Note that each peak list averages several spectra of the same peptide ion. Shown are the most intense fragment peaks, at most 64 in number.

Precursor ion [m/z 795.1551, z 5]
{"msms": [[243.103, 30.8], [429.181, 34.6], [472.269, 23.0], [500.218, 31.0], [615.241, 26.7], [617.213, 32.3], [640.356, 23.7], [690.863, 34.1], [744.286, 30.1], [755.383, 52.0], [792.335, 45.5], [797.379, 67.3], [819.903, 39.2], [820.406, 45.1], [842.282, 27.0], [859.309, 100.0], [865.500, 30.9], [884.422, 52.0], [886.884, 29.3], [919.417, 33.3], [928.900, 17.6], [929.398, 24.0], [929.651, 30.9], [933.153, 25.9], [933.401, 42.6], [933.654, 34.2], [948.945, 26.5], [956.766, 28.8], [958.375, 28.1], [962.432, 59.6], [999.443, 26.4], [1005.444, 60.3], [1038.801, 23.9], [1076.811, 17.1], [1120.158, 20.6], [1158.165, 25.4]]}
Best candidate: NQWADEDVEEDDVKESWEEEEEEEKPKPAPVEK (0.99)
Mods: none | Chemical formula: C170H251N41O69 | Stretches of unproven order: N1-Q2, D11-W17, E22-K25, P26-K27, P28-A29, P30-K33
Fragment annotation:
- b2, 243.103
- b3, 429.181
- y4, 472.269
- b4, 500.218
- b5, 615.241
- y6, 640.356
- y12^2, 690.863
- b6, 744.286
- y13^2, 755.383
- y14^2, 819.903
- y14^2 13C, 820.406
- b7-17, 842.282
- b7, 859.309
- y8, 865.500
- y15^2, 884.422
- y23^3, 919.417
- y16^2, 948.945
- b8, 958.375
- y24^3, 962.432
- y25^3, 1005.444
- y27^3, 1076.811
- y29^3, 1158.165

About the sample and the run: The sample was sourced from Zea mays. Ion dissociation was performed by CID.